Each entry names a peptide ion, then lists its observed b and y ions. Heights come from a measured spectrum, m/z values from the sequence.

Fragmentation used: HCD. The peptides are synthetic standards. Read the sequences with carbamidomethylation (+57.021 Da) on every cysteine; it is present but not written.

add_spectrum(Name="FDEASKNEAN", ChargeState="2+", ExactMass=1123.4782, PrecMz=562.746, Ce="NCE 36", masses=np.array([133.061,263.103,392.145,575.278,662.310,733.348,862.390,921.395,977.417]), heights=np.array([3142,9999,2600,1653,1959,1714,1110,1161,1023]), assignment=["y1","b2","b3","y5","y6","y7","y8","b8","y9"])

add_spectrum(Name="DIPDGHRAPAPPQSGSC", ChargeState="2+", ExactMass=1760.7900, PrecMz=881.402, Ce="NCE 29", masses=np.array([179.048,229.118,266.081,323.102,326.171,410.134,431.712,515.757,538.193,564.283,612.810,632.796,635.245,661.307,676.839,718.820,720.355,732.298,748.866,767.347,791.379,792.382,823.889,862.417,900.388,959.469,971.425,1030.506,1127.526,1264.585,1321.607,1352.671,1436.634,1496.724,1533.686]), heights=np.array([1212,371,679,305,55,569,113,305,179,412,189,369,1506,1465,873,301,627,9999,482,9398,921,942,1920,844,702,72,611,4660,1351,247,363,482,314,136,840]), assignment=["y1","b2","y2","y3","b3","y4","b8(2+)","b10(2+)","y5","b11(2+)","b12(2+)","y12(2+)","y6","y13(2+)","b13(2+)","y14(2+)","b14(2+)","y7","b15(2+)","y15(2+)","b7","b16(2+)","y16(2+)","b8","y9","b9","y10","b10","y11","y12","y13","b13","y14","b15","y15"])

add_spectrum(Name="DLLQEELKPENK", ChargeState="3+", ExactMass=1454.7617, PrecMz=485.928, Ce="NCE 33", masses=np.array([147.113,229.118,244.129,261.156,342.202,364.719,390.198,429.240,487.251,493.761,557.791,614.333,615.346,841.430,857.473]), heights=np.array([9999,3391,563,2563,264,217,226,140,7138,779,1440,2384,1468,122,828]), assignment=["y1","b2","y4(2+)","y2","b3","y6(2+)","y3","y7(2+)","y4","y8(2+)","y9(2+)","y10(2+)","y5","b7","y7"])

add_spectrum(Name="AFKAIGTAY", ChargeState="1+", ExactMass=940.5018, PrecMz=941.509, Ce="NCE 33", masses=np.array([219.113,253.118,347.208,418.245,524.271,531.329,588.350,595.309,689.398,723.404,760.435]), heights=np.array([773,486,1887,9999,623,3523,1020,303,1219,1097,645]), assignment=["b2","y2","b3","b4","y5","b5","b6","y6","b7","y7","b8"])

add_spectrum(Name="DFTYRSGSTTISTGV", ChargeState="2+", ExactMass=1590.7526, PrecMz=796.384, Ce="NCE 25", masses=np.array([118.086,175.108,263.103,276.155,363.187,364.150,476.271,527.214,558.751,577.319,615.293,658.810,665.336,683.315,709.333,737.844,770.347,827.368,909.452,914.400,1015.448,1065.553,1116.496,1228.617,1229.580,1316.612,1329.664,1417.659,1474.681]), heights=np.array([354,2705,889,4091,5122,752,878,99,1262,425,936,1299,240,1272,249,331,485,610,172,890,1537,473,4033,474,9999,3718,345,444,281]), assignment=["y1","y2","b2","y3","y4","b3","y5","b4","b10(2+)","y6","b11(2+)","b12(2+)","y13(2+)","b5","b13(2+)","b14(2+)","b6","b7","y10","b8","b9","y11","b10","y12","b11","b12","y13","b13","b14"])

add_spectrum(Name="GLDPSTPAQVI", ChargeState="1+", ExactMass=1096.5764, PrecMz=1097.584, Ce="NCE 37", masses=np.array([132.102,171.113,231.170,286.140,359.229,383.193,527.319,571.272]), heights=np.array([4355,4504,1263,9999,1337,3547,6513,3786]), assignment=["y1","b2","y2","b3","y3","b4","y5","b6"])

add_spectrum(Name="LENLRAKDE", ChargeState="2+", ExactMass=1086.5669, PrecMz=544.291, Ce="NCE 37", masses=np.array([148.060,243.134,263.087,357.177,391.182,413.251,423.227,462.219,470.764,487.749,618.321,626.362,697.399,731.405,825.494,845.448,974.490]), heights=np.array([4814,1731,1037,618,273,369,614,236,1188,1161,1182,753,398,9999,1760,5893,4260]), assignment=["y1","b2","y2","b3","y3","b7(2+)","y7(2+)","y4","b8(2+)","y8(2+)","y5","b5","b6","y6","b7","y7","y8"])

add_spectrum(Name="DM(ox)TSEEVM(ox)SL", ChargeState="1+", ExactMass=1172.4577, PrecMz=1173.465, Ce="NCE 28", masses=np.array([219.134,263.070,364.117,366.169,451.149,465.238,580.192,594.280,709.234,723.323,808.303,810.355,911.403,955.338,1042.370,1058.438]), heights=np.array([146,3025,3962,5405,1837,3991,3147,1477,9999,1067,9481,1005,965,3950,1716,59]), assignment=["y2","b2","b3","y3","b4","y4","b5","y5","b6","y6","b7","y7","y8","b8","b9","y9"])

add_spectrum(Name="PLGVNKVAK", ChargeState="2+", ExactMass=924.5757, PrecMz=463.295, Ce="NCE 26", masses=np.array([147.113,211.144,218.150,268.166,305.190,317.218,329.716,354.724,358.227,367.234,390.242,414.769,445.313,481.277,559.356,609.372,658.425,708.440,715.446,779.477,828.530]), heights=np.array([767,2785,867,629,22,256,16,69,386,349,144,1455,164,162,903,377,422,599,9999,848,3366]), assignment=["y1","b2","y2","b3","b6(2+)","y3","y6(2+)","b7(2+)","y7(2+)","b4","b8(2+)","y8(2+)","y4","b5","y5","b6","y6","b7","y7","b8","y8"])

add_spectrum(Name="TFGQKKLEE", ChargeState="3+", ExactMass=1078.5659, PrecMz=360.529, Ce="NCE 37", masses=np.array([148.060,249.123,277.103,306.145,416.232,489.766,518.282,646.377,831.457]), heights=np.array([9999,1156,707,430,1523,709,4292,4133,931]), assignment=["y1","b2","y2","b3","y7(2+)","y8(2+)","y4","y5","y7"])

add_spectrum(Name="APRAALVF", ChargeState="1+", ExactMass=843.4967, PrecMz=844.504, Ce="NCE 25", masses=np.array([325.198,396.235,580.357,676.414,679.425]), heights=np.array([2702,884,1383,5981,9999]), assignment=["b3","b4","b6","y6","b7"])